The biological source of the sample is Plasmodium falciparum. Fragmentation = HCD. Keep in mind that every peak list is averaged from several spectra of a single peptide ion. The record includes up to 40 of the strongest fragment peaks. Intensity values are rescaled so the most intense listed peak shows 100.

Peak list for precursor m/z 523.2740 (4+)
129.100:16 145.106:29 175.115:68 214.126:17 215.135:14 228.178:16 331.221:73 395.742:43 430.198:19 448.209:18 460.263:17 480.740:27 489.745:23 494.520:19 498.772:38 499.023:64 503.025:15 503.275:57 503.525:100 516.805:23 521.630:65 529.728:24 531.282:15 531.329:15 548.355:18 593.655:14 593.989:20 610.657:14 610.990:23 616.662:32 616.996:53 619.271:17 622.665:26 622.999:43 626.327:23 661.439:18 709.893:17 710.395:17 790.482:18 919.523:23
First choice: (itraq4)-S(ph)TDK(itraq4)EEIEELTK(itraq4)R
ID confidence: medium
Alternative assignments: (itraq4)-ST(ph)DK(itraq4)EEIEELTK(itraq4)R - very low
Localization is not certain.
Fragment matches (first sequence):
ion	m/z
y1	175.115
y3	548.355
y4	661.439
y4++	331.221
y5	790.482
y5++	395.742
y6	919.523
y6++	460.263
y7++	516.805
y10+++	521.630
y12+++	593.655
b6++	529.728
y3-NH3	531.329
b3-H3PO4	430.198
b6-H3PO4++	480.740
p-H3PO4++++	498.772
LT internal	215.135
K(itraq4)EE internal	531.282
intact tag	145.106
p-H3PO4++++ isotope	499.023
y12+++ isotope	593.989